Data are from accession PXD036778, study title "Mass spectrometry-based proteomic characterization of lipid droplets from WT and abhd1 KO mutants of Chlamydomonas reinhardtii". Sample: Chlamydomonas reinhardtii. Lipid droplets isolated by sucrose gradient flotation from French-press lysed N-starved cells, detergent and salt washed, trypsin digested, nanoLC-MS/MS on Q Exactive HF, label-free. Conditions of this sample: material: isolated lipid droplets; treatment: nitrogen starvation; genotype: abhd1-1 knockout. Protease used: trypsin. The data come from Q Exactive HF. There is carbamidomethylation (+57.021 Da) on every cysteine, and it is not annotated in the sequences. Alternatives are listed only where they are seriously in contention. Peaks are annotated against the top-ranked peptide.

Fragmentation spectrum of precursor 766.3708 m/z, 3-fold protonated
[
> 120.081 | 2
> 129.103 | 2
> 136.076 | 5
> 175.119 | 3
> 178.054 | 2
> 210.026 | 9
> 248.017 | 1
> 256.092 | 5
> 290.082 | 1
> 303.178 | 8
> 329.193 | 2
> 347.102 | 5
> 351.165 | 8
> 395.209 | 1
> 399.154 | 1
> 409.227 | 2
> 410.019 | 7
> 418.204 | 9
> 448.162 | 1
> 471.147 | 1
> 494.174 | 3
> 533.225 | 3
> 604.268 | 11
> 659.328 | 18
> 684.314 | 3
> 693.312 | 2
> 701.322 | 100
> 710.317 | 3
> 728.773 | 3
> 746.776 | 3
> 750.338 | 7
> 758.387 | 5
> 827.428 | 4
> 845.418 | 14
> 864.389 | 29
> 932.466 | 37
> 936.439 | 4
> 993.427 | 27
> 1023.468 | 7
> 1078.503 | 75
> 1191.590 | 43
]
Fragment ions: {"y1 +R": 175.119, "y3 +GA": 303.178, "y4 +D": 418.204, "y6 +AD": 604.268, "y7 +P": 701.322, "y7++": 351.165, "y8 +Y": 864.389, "y9 +E": 993.427, "b9": 1078.503, "b10 +L": 1191.590, "internal PADD": 399.154, "immonium Y": 136.076}
Candidate: KVLYNDETDLLEYPADDGAR
Reliability: very strong
PTMs: none; Monoisotopic mass: 2296.0859 Da; Error: +2.0 ppm; Bonds covered: 9 of 19; Precursor neutral mass: 2296.091 Da